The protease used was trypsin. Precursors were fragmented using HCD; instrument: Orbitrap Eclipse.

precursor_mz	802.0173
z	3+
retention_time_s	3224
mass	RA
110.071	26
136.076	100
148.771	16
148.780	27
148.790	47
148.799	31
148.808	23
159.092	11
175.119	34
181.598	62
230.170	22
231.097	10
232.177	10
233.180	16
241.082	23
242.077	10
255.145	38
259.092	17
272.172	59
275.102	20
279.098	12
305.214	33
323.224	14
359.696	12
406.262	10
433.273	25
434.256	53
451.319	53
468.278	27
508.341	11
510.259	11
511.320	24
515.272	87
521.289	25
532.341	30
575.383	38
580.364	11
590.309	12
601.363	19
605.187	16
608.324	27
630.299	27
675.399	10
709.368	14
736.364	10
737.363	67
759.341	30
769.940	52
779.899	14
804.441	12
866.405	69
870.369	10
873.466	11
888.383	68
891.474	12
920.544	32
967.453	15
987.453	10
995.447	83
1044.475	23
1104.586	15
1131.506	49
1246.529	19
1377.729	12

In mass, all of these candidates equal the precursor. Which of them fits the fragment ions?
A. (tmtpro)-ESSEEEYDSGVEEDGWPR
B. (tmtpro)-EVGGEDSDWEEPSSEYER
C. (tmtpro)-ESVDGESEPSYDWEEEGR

A
The matched b and y ions number 16 for A, 2 for B and 3 for C.

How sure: 0.99
Peak identities: 175.119 y1 | 272.172 y2 | 515.272 y4 | 630.299 y5 | 759.341 y6 | 888.383 y7 | 987.453 y8 | 1044.475 y9 | 1131.506 y10 | 1246.529 y11 | 434.256 b1 | 521.289 b2 | 608.324 b3 | 737.363 b4 | 866.405 b5 | 995.447 b6 | 255.145 y2-NH3 | 870.369 y7-H2O | 590.309 b3-H2O | 406.262 a1 | 709.368 a4 | 967.453 a6 | 231.097 internal EE-CO | 241.082 internal EE-H2O | 259.092 internal EE | 279.098 internal YD | 136.076 imm. Y | 159.092 imm. W | 305.214 cleaved tag